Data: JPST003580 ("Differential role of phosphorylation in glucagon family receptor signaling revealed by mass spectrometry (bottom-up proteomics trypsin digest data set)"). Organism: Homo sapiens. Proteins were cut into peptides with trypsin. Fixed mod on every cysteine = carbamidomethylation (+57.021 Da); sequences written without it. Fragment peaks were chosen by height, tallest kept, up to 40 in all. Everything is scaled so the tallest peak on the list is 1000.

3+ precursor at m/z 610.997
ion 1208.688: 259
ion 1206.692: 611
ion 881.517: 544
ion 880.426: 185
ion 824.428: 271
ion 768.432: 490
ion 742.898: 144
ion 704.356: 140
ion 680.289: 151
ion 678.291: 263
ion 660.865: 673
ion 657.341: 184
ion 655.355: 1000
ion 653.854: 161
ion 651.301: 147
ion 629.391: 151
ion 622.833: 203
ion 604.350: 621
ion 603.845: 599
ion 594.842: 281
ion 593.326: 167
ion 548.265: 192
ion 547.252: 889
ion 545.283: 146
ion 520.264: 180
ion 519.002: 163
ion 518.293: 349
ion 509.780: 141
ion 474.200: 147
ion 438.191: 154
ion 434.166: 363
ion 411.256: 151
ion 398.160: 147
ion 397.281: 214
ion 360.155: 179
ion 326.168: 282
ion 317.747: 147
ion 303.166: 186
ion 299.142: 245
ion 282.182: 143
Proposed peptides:
1) ALYYNPDLLLHTLER	fairly high, 90%
Elemental formula: C85H131N21O24 | Calculated mass: 1829.9676 Da | Share of listed intensity explained: 48% | Organism: Homo sapiens | Peptide ends: one end was not made by the enzyme | Order taken from the database: A1-Y4, P6-L8, T12-R15
Matched peaks: 326.168 = int PDL, 518.293 = y4, 594.842 = y10-H2O++, 603.845 = y10++, 604.350 = y10++ iso1, 655.355 = y5, 657.341 = b11++, 660.865 = y11++, 768.432 = y6, 881.517 = y7, 1206.692 = y10